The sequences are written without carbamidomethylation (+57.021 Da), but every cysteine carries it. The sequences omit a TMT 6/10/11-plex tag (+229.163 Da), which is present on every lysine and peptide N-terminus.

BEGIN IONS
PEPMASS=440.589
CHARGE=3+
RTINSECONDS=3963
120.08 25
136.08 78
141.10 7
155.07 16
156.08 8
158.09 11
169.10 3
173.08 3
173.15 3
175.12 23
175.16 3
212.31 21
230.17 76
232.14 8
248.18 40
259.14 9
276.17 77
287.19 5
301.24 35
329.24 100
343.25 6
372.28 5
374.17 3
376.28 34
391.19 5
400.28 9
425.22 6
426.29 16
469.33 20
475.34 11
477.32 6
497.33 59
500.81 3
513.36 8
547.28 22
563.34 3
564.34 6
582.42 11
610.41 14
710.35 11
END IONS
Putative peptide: VPAIYGVDTR [almost certain]
Elemental formula: C57[13C]4H99N14[15N]O17
Calculated monoisotopic mass: 1318.7448 Da
Matched intensity: 72%
Backbone bonds with an ion: 8 of 9
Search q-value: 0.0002
From protein: Carbamoyl-phosphate synthase [ammonia], mitochondrial (Cps1, Q8C196)
Observed mass: 1318.745 Da
Residues the ladder does not order: G6-V7
Fragment assignments:
- immonium Y, 136.08
- PA-CO internal, 141.10
- y1-NH3, 158.09
- PA internal, 169.10
- y1, 175.12
- whole tag, 230.17
- y2-NH3, 259.14
- y2, 276.17
- a1, 301.24
- b1, 329.24
- y3-NH3, 374.17
- y3, 391.19
- b2, 426.29
- a3, 469.33
- b3, 497.33
- y5, 547.28
- a4, 582.42
- b4, 610.41
- y6, 710.35

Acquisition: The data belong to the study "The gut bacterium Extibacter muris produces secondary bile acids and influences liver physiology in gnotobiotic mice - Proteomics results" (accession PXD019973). Sample organism: Mus musculus. Experimental condition: material: liver. Peptides were generated by digestion with trypsin. Spectra were acquired on Q Exactive HF.